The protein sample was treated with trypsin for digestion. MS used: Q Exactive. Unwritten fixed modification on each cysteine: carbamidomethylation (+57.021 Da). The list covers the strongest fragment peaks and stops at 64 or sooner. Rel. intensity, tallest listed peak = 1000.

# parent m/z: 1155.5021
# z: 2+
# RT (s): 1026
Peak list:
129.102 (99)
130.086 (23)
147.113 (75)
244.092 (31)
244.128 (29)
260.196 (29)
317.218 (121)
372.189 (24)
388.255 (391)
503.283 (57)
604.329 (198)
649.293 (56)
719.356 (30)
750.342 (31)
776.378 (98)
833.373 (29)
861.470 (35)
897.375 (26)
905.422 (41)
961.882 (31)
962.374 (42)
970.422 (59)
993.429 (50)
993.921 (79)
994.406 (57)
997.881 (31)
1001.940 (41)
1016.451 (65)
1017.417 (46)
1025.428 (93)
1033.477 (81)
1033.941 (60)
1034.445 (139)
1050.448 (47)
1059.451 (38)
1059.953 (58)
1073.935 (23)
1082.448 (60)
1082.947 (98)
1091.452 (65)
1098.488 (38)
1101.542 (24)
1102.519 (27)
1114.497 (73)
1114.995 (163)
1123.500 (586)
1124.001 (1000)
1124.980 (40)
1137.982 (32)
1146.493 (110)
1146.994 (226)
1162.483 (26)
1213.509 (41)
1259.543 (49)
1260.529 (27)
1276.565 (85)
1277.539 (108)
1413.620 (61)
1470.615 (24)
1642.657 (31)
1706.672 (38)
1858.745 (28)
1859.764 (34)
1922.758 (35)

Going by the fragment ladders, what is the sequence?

The precursor at m/z 1155.5021 with charge 2+ has a neutral mass of 2308.990 Da.

Reading from the C-terminal end, the y series starts at water plus a proton (19.018):
y1 147.113: +128.095 = K
y2 260.196: +113.083 = L/I
y3 317.218: +57.022 = G
y4 388.255: +71.037 = A
y5 503.283: +115.028 = D
y6 604.329: +101.046 = T
y7 719.356: +115.027 = D
y8 776.378: +57.022 = G
y9 905.422: +129.044 = E
y10 1033.477: +128.055 = Q
y12 1276.565: +243.088 = a gap that could be D + Q, or E + N, or G + W
y13 1413.620: +137.055 = H
What is left from the last y ion to MH+: 896.38 = an unassigned stretch

b ladder, read from the N-terminal end, beginning with a proton (1.007):
b2 244.128: +243.121 = a gap that could be D + K, or G + W, or R + S
b3 372.189: +128.061 = Q
b? 649.293: +277.104 = a gap that could be N + Y
b? 750.342: +101.049 = T
b? 897.375: +147.033 = M(+15.99)
b? 1034.445: +137.070 = H
b? 1706.672: +672.227 = an unassigned stretch
b? 1922.758: +216.086 = a gap that could be D + T, or E + S

So far the sequence reads [243.121 Da]Q[277.104 Da]TM(+15.99)H[243.088 Da]QEGDTDAGLK, with masses in place of the unread parts. Read L as L or I.

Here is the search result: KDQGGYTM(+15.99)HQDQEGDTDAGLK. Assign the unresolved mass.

243.121: KD, 243.122 by calculation
277.104: GGY, 277.106 by calculation
243.088: QD, 243.086 by calculation
Its calculated mass is 2308.987 Da, and the precursor gives 2308.990.

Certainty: confident, 99%
Fragment ions: y1 = 147.113, y2 = 260.196, y3 = 317.218, y4 = 388.255, y5 = 503.283, y6 = 604.329, y7 = 719.356, y8 = 776.378, y9 = 905.422, y10 = 1033.477, y12 = 1276.565, y13 = 1413.620, y19^2 = 1033.941, y20^2 = 1091.452, b2 = 244.128, b3 = 372.189, b6 = 649.293, b7 = 750.342, b8 = 897.375, b9 = 1034.445, b10 = 1162.483, b15 = 1706.672, b17 = 1922.758, b17^2 = 961.882, b20^2 = 1082.448, y1-H2O = 129.102, y1-NH3 = 130.086, y10-NH3 = 1016.451, y12-NH3 = 1259.543, y19-CH4SO^2 = 1001.940, y19-NH3^2 = 1025.428, y20-CH4SO^2 = 1059.451, y20-NH3^2 = 1082.947, b8-CH4SO = 833.373, b9-NH3 = 1017.417, b10-CH4SO = 1098.488, b13-CH4SO = 1470.615, b17-CH4SO = 1858.745, b20-NH3^2 = 1073.935, precursor-CH4SO^2 = 1123.500, precursor-H2O^2 = 1146.493, precursor-NH3^2 = 1146.994, int DQ = 244.092, y20-CH4SO^2 iso1 = 1059.953, precursor-CH4SO^2 iso1 = 1124.001, b17-CH4SO iso1 = 1859.764